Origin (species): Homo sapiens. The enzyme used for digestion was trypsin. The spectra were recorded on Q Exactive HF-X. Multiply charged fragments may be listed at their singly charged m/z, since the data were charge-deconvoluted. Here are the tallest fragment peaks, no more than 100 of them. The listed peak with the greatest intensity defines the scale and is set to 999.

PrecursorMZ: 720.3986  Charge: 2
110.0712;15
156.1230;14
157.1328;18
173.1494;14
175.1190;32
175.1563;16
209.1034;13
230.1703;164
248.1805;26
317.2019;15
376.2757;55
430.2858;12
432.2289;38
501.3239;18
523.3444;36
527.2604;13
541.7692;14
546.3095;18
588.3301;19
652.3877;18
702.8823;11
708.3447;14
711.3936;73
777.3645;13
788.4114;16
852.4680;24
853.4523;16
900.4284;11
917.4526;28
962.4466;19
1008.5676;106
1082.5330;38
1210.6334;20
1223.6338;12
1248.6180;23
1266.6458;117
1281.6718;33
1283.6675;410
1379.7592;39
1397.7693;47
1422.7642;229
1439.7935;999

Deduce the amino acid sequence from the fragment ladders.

With a charge of 2+, the precursor at m/z 720.3986 amounts to 1438.783 Da as a neutral molecule.

Reading the y ions from the C-terminus, with water plus a proton (19.018) as the start:
y1 376.2757: +357.2579 = K(+229.16)
y2 523.3444: +147.0687 = F
y3 652.3877: +129.0433 = E
y5 852.4680: +200.0803 = a gap, perhaps A + E
y6 1008.5676: +156.0996 = R
Between the last y ion and the whole peptide (MH+): 431.22 = a gap, perhaps A + M, or D + S, after taking off the terminal +229.16

Start at 1.007 (a proton) and follow the b series from the N-terminus:
b1 317.2019: +316.1946 = S with the terminal +229.16
b2 432.2289: +115.0270 = D
b3 588.3301: +156.1012 = R
b5 788.4114: +200.0813 = a gap, perhaps A + E
b6 917.4526: +129.0412 = E
What is left from the last b ion to MH+ less water: 504.33 = a gap, perhaps F + K(+229.16)

From these steps alone: [TMT6plex]-SDR<gap 200.0813>EFK[TMT6plex].

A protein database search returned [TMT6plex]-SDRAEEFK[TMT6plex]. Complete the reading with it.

- AE: calculated 200.080, observed 200.0813
Calculated mass 1438.782 Da; observed 1438.783 Da.

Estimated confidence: 99%
Fragment ions: 376.28 = y1 +K[TMT6plex]; 523.34 = y2 +F; 652.39 = y3 +E; 852.47 = y5 +AE; 1008.57 = y6 +R; 317.20 = b1 +[TMT6plex]-S; 432.23 = b2 +D; 588.33 = b3 +R; 788.41 = b5 +AE; 917.45 = b6 +E; 900.43 = b6-NH3; 711.39 = precursor-H2O^2; 1439.79 = precursor; 230.17 = tag ion